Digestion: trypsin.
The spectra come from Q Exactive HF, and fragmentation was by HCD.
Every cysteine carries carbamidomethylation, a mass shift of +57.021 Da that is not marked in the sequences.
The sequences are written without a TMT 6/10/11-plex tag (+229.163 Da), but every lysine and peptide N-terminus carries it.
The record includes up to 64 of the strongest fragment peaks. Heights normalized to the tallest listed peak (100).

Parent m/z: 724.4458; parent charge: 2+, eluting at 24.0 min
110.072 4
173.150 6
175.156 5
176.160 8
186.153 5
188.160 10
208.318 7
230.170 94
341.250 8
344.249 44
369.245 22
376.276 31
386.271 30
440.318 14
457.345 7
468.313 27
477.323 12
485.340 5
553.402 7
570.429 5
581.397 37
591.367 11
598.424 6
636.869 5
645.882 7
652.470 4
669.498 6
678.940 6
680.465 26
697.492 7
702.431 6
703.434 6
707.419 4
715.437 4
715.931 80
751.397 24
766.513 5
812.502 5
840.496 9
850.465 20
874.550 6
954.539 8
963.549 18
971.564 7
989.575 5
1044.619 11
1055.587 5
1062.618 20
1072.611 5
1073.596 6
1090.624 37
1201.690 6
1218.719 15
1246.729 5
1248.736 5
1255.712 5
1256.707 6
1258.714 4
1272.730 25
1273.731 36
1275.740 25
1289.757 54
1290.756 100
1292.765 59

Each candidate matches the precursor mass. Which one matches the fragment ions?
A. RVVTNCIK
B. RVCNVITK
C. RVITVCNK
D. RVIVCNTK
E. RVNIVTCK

D, which is RVIVCNTK. b and y ions with a match: 6 for A, 8 for B, 8 for C, 13 for D and 6 for E.

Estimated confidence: very strong
Interpreted peaks: 230.17 [tag ion] | 715.93 [parent-NH3 2+] | 581.40 [b3-NH3] | 376.28 [y1] | 386.27 [b1] | 468.31 [b2-NH3] | 680.47 [b4-NH3] | 751.40 [y4] | 1062.62 [y7] | 850.47 [y5] | 963.55 [y6] | 477.32 [y2] | 1044.62 [a7] | 591.37 [y3] | 840.50 [b5-NH3] | 954.54 [b6-NH3] | 971.56 [b6] | 697.49 [b4] | 457.35 [a2] | 669.50 [a4] | 598.42 [b3] | 570.43 [a3] | 485.34 [b2] | 1055.59 [b7-NH3] | 1072.61 [b7] | 715.44 [parent-H2O 2+]